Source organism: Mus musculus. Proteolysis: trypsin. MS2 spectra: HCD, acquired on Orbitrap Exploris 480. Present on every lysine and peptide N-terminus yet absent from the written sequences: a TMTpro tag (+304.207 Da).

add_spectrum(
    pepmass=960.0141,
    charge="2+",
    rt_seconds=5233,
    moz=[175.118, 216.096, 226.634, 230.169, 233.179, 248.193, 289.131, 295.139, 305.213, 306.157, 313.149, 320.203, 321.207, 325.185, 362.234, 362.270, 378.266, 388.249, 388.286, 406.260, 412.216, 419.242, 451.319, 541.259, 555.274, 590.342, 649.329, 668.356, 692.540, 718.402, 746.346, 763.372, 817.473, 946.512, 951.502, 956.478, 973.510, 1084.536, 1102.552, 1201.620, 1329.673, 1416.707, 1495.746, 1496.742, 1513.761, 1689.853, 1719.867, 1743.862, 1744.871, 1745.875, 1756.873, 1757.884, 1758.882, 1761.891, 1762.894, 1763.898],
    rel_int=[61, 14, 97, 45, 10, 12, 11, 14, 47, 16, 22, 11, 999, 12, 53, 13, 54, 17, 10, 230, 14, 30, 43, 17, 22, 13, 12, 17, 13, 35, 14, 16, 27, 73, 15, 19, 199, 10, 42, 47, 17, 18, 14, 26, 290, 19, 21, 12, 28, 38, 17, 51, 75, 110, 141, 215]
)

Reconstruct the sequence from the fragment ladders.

The precursor has m/z 960.0141 and charge 2+, which gives a neutral mass of 1918.014 Da.

y series from the C-terminal end, starting value H2O + H+ (19.018):
y1 175.118: +156.100 = R
y2 306.157: +131.039 = M
y3 419.242: +113.085 = L/I
y5 649.329: +230.087 = a gap that could be E + T
y6 763.372: +114.043 = N
y8 973.510: +210.138 = a gap that could be L/I + P
y9 1102.552: +129.042 = E
y10 1201.620: +99.068 = V
y11 1329.673: +128.053 = Q
y12 1416.707: +87.034 = S
y13 1513.761: +97.054 = P
Gap from the last y ion to MH+: 405.26 = T with the terminal +304.21

Take a proton (1.007) as the start and read the b series from the N-terminus:
b1 406.260: +405.253 = T with the terminal +304.21
b3 590.342: +184.082 = a gap that could be P + S
b4 718.402: +128.060 = Q
b5 817.473: +99.071 = V
b6 946.512: +129.039 = E

Putting the steps together: TPSQVE{210.138}N{230.087}LMR. This is not a full sequence. L is written for L/I.

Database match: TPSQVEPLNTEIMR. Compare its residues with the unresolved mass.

PL weighs 210.137, for the gap of 210.138.
TE weighs 230.090, for the gap of 230.087.
Total: 1918.015 Da calculated, 1918.014 Da from the precursor.

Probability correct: 0.99
Fragment ions:
  175.118 y1
  289.131 y2-NH3
  295.139 int. PSQ-H2O
  305.213 intact tag
  306.157 y2
  313.149 int. PSQ
  325.185 int. PLN
  378.266 a1
  406.260 b1
  412.216 int. PSQV
  419.242 y3
  541.259 int. PSQVE
  555.274 int. PLNTE
  590.342 b3
  649.329 y5
  668.356 int. PLNTEI
  718.402 b4
  746.346 y6-NH3
  763.372 y6
  817.473 b5
  946.512 b6
  951.502 prec-NH3^2+
  956.478 y8-NH3
  973.510 y8
  1084.536 y9-H2O
  1102.552 y9
  1201.620 y10
  1329.673 y11
  1416.707 y12
  1495.746 y13-H2O
  1496.742 y13-NH3
  1513.761 y13